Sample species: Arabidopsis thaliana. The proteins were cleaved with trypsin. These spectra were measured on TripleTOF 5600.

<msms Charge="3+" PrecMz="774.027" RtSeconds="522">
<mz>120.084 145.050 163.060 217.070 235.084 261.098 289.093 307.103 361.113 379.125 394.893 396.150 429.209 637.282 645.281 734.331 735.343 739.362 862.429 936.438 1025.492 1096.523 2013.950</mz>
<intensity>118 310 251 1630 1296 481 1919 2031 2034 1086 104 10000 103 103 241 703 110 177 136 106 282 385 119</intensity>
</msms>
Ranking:
1) QVQC[+305.0682]ISFIAYKPPSFTDA (0.35)
Fragment annotation:
y6: 637.282
y7: 734.331
y8: 862.429
y9: 1025.492
y10: 1096.523